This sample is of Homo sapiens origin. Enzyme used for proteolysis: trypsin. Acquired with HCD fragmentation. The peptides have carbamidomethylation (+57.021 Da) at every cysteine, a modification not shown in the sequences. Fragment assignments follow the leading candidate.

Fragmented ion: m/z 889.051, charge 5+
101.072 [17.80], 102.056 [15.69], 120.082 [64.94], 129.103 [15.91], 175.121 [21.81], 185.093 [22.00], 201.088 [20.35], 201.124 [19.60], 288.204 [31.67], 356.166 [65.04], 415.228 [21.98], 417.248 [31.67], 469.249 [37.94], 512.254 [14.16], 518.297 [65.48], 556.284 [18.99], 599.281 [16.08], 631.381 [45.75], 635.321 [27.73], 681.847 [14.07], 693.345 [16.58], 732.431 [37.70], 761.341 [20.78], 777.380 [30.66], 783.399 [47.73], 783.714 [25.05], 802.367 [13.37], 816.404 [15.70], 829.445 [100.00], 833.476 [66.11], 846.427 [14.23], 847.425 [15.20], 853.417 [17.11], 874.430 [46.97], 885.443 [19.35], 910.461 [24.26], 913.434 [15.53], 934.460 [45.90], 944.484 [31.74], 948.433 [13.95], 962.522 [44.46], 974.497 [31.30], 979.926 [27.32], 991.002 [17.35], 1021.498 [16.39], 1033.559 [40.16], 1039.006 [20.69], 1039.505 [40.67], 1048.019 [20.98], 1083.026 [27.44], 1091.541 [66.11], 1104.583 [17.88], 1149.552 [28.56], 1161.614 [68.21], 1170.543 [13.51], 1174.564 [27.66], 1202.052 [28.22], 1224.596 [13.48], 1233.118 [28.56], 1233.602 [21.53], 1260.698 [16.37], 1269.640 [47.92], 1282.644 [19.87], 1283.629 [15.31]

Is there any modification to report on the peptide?
No, there is none to report.

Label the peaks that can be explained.
1161.61 y11, 833.48 y7, 518.30 y4, 631.38 y5, 962.52 y8, 1039.51 b16 2+ M+1, 1033.56 y9, 732.43 y6, 288.20 y2, 417.25 y3, 974.50 b15 2+, 1233.12 b20 2+, 1174.56 b19-H2O 2+, 175.12 y1, 1039.01 b16 2+, 1282.64 b21 2+, 885.44 b7, 1104.58 y10, 101.07 Q immonium, 853.42 b13 2+, 1260.70 y12, 102.06 E immonium, 681.85 b10 2+, 1224.60 y33 3+

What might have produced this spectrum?
KNREELDKYWSQQIEESTTVVTTQSAEVGAAETTLTELR
Confidence: 0.99
Other possibilities: none found

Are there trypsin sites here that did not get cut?
3 (after K1, R3 and K8).

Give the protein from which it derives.
Keratin, type I cytoskeletal 18 (KRT18, P05783), residues 262 to 300.